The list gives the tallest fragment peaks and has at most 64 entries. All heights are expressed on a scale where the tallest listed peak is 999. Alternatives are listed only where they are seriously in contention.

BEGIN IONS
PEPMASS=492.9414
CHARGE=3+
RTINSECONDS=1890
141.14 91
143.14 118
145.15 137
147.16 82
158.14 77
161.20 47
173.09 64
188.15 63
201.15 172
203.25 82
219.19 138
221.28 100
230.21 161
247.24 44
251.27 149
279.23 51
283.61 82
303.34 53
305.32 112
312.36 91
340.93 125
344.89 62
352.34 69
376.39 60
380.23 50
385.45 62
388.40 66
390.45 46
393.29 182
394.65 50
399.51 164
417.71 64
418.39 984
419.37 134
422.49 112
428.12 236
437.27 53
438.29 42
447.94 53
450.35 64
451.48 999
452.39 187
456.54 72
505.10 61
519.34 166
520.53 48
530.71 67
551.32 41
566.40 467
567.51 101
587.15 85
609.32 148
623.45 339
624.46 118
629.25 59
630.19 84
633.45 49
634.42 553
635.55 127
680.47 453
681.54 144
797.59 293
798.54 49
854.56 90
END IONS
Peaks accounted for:
451.48 → y1
566.40 → y2
623.45 → y3
312.36 → y3^2
680.47 → y4
340.93 → y4^2
422.49 → y5^2
418.39 → b1
519.34 → b2
634.42 → b3
797.59 → b4
399.51 → b4^2
854.56 → b5
428.12 → b5^2
456.54 → b6^2
419.37 → b1+i
452.39 → y1+i
520.53 → b2+i
567.51 → y2+i
624.46 → y3+i
635.55 → b3+i
681.54 → y4+i
798.54 → b4+i
Candidate: (+304.21)-ITDYGGDK(+304.21) (confident, 99%)
Mods: an iTRAQ 8-plex tag on the N-terminus and an iTRAQ 8-plex tag on K8
Molecular formula: C51[13C]14H105N15[15N]2O21
Theoretical neutral mass: 1475.8081 Da
Explained intensity: 64%

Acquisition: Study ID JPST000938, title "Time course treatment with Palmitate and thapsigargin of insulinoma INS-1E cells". The origin of the sample is Rattus rattus. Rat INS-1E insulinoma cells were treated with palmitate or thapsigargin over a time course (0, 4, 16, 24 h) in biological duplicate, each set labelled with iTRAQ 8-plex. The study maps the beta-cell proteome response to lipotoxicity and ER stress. Experimental condition: material: INS-1E insulinoma cells; strain: INS-1E. Protein digestion was performed with trypsin. Measured on LTQ Orbitrap Velos (CID). Fragment masses are of low resolution, good to about 0.5 m/z.